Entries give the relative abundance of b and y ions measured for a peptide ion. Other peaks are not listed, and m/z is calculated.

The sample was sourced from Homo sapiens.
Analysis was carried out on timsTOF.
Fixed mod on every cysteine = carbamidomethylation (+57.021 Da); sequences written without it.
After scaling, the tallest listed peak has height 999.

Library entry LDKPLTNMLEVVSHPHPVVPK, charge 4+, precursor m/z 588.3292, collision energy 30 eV
```
mass 578.308, height 999, ion b10++
mass 773.467, height 864, ion y7+
mass 499.283, height 544, ion y9++
mass 270.181, height 505, ion y5++
mass 662.872, height 474, ion y12++
mass 784.935, height 474, ion y14++
mass 457.244, height 467, ion b8++
mass 841.956, height 440, ion y15++
mass 598.351, height 436, ion y11++
mass 539.355, height 432, ion y5+
mass 913.481, height 420, ion b8+
mass 955.004, height 386, ion b17++
mass 567.350, height 370, ion b5+
mass 668.398, height 320, ion b6+
mass 997.558, height 316, ion y9+
mass 1096.626, height 312, ion y10+
mass 244.166, height 309, ion y2+
mass 719.414, height 309, ion y13++
mass 1195.695, height 309, ion y11+
mass 357.213, height 301, ion b3+
mass 892.480, height 297, ion y16++
mass 548.817, height 255, ion y10++
mass 910.526, height 170, ion y8+
mass 676.414, height 162, ion y6+
mass 1254.676, height 162, ion b11+
mass 997.548, height 143, ion y18++
mass 1026.565, height 127, ion b9+
mass 782.441, height 116, ion b7+
```

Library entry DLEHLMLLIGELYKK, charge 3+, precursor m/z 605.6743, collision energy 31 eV
```
mass 739.344, height 999, ion b6+
mass 850.503, height 911, ion y7+
mass 369.213, height 879, ion y6++
mass 425.755, height 829, ion y7++
mass 852.428, height 829, ion b7+
mass 275.208, height 760, ion y2+
mass 495.220, height 716, ion b4+
mass 358.161, height 704, ion b3+
mass 737.419, height 698, ion y6+
mass 482.297, height 685, ion y8++
mass 608.304, height 597, ion b5+
mass 850.494, height 578, ion y14++
mass 965.512, height 572, ion b8+
mass 438.271, height 565, ion y3+
mass 426.718, height 553, ion b7++
mass 680.398, height 496, ion y5+
mass 963.587, height 478, ion y8+
mass 793.952, height 371, ion y13++
mass 551.355, height 327, ion y4+
mass 1076.671, height 276, ion y9+
mass 1540.808, height 239, ion b13+
mass 1264.661, height 189, ion b11+
```

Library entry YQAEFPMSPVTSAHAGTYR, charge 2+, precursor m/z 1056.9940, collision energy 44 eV
```
mass 1474.711, height 999, ion y14+
mass 1150.524, height 985, ion b10+
mass 775.385, height 848, ion y7+
mass 639.277, height 807, ion b5+
mass 954.403, height 794, ion b8+
mass 496.251, height 739, ion y4+
mass 492.209, height 493, ion b4+
```

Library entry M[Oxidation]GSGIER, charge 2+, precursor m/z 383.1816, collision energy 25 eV
```
mass 618.321, height 999, ion y6+
mass 561.299, height 650, ion y5+
mass 474.267, height 521, ion y4+
mass 304.162, height 435, ion y2+
mass 417.246, height 328, ion y3+
```

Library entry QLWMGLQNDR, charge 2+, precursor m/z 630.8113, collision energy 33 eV
```
mass 645.331, height 999, ion y5+
mass 559.270, height 889, ion b4+
mass 702.353, height 834, ion y6+
mass 1019.473, height 801, ion y8+
mass 404.189, height 758, ion y3+
mass 532.247, height 746, ion y4+
mass 833.393, height 659, ion y7+
mass 857.434, height 494, ion b7+
```

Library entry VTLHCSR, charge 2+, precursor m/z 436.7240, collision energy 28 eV
```
mass 422.182, height 999, ion y3+
mass 559.241, height 669, ion y4+
mass 672.325, height 634, ion y5+
mass 611.297, height 491, ion b5+
mass 773.372, height 356, ion y6+
mass 451.266, height 352, ion b4+
mass 262.151, height 330, ion y2+
```

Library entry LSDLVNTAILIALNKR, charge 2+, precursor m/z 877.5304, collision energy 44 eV
```
mass 714.462, height 999, ion y6+
mass 1226.758, height 769, ion y11+
mass 528.303, height 701, ion b5+
mass 316.150, height 633, ion b3+
mass 1112.715, height 552, ion y10+
mass 814.430, height 465, ion b8+
mass 429.234, height 416, ion b4+
mass 827.546, height 410, ion y7+
mass 927.515, height 391, ion b9+
mass 1040.599, height 366, ion b10+
mass 417.257, height 354, ion y3+
mass 743.393, height 348, ion b7+
mass 642.346, height 298, ion b6+
mass 601.378, height 285, ion y5+
mass 1011.667, height 273, ion y9+
mass 940.630, height 261, ion y8+
mass 1325.826, height 217, ion y12+
```

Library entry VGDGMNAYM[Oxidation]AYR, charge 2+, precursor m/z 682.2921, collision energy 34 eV
```
mass 409.219, height 999, ion y3+
mass 790.355, height 888, ion y6+
mass 1092.460, height 879, ion y9+
mass 329.146, height 854, ion b4+
mass 1207.487, height 717, ion y10+
mass 338.182, height 675, ion y2+
mass 719.318, height 658, ion y5+
mass 460.186, height 649, ion b5+
mass 574.229, height 470, ion b6+
mass 904.398, height 333, ion y7+
mass 808.329, height 299, ion b8+
mass 1035.439, height 273, ion y8+
mass 556.255, height 265, ion y4+
mass 1264.509, height 230, ion y11+
```

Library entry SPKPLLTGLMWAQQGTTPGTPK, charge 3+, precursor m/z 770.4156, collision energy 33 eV
```
mass 648.363, height 999, ion b12++
mass 507.764, height 956, ion y10++
mass 600.335, height 739, ion y6+
mass 443.735, height 679, ion y9++
mass 701.843, height 673, ion y13++
mass 519.804, height 668, ion b10++
mass 712.392, height 662, ion b13++
mass 758.385, height 652, ion y14++
mass 758.404, height 635, ion y8+
mass 499.287, height 624, ion y5+
mass 737.456, height 614, ion b7+
mass 905.980, height 608, ion b17++
mass 454.284, height 602, ion b9++
mass 410.240, height 554, ion b4+
mass 612.844, height 521, ion b11++
mass 636.323, height 521, ion y12++
mass 983.017, height 521, ion b19++
mass 543.283, height 467, ion y11++
mass 701.383, height 456, ion y7+
mass 794.477, height 456, ion b8+
mass 804.932, height 451, ion b15++
mass 1224.681, height 445, ion b11+
mass 244.166, height 440, ion y2+
mass 776.421, height 440, ion b14++
mass 1033.541, height 375, ion b20++
mass 1014.521, height 358, ion y10+
mass 907.561, height 315, ion b9+
mass 1271.638, height 315, ion y12+
mass 636.408, height 304, ion b6+
mass 1085.559, height 293, ion y11+
mass 523.324, height 271, ion b5+
mass 1038.602, height 261, ion b10+
mass 1295.718, height 239, ion b12+
mass 345.213, height 212, ion y3+
mass 886.463, height 212, ion y9+
```

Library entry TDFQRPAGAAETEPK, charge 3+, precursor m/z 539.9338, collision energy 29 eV
```
mass 627.826, height 999, ion y12++
mass 244.166, height 592, ion y2+
mass 337.671, height 580, ion y6++
mass 437.219, height 500, ion y9++
mass 563.796, height 450, ion y11++
mass 802.394, height 400, ion y8+
mass 758.873, height 369, ion y14++
mass 701.360, height 365, ion y13++
mass 474.256, height 361, ion y4+
mass 873.431, height 330, ion y9+
mass 648.310, height 288, ion b5+
mass 1015.496, height 284, ion b10+
mass 603.298, height 238, ion y5+
mass 970.484, height 223, ion y10+
mass 674.336, height 215, ion y6+
mass 873.421, height 181, ion b8+
mass 944.458, height 150, ion b9+
```

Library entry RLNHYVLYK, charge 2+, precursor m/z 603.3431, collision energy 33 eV
```
mass 521.294, height 999, ion b4+
mass 896.510, height 804, ion b7+
mass 310.176, height 753, ion y2+
mass 783.426, height 644, ion b6+
mass 423.260, height 511, ion y3+
mass 1059.573, height 359, ion b8+
mass 685.392, height 300, ion y5+
mass 384.235, height 273, ion b3+
mass 684.358, height 215, ion b5+
mass 522.329, height 172, ion y4+
mass 822.451, height 140, ion y6+
```